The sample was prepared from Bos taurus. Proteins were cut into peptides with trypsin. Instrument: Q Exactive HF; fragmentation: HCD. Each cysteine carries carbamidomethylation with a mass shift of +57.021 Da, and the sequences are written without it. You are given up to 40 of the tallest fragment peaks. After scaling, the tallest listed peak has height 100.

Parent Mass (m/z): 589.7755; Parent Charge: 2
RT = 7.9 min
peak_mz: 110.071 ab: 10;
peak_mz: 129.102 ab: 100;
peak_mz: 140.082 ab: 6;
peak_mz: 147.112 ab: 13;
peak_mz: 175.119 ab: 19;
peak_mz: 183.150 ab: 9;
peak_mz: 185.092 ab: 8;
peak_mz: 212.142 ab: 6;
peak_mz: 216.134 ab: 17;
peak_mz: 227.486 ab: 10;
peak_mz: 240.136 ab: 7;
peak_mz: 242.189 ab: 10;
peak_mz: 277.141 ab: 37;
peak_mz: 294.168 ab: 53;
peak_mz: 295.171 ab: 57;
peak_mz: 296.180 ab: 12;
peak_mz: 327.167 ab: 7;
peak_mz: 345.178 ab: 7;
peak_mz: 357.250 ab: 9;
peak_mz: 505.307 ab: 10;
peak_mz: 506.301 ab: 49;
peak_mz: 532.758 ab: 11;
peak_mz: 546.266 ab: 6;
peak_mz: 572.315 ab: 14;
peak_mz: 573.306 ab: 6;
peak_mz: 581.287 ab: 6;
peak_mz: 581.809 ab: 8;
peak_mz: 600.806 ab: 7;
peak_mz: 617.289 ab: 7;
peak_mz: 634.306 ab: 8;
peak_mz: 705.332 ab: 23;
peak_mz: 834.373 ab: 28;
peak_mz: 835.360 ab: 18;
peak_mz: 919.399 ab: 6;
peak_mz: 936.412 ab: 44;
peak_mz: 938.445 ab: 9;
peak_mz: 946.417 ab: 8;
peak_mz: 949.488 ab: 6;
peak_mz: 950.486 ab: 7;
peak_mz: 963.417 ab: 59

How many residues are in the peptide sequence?
10 amino acid residues.

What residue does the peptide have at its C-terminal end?
Arginine (R).

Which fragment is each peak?
175.119 y1; 634.306 y5; 705.332 y6; 834.373 y7; 963.417 y8; 546.266 y9++; 216.134 b2; 345.178 b3; 327.167 b3-H2O

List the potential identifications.
SKEEACEAVR, 99%

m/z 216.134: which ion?
m/z 216.134 is identified as b2, representing the first 2 residues (SK), charge 1+.

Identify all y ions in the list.
y1, y5, y6, y7, y8 and y9.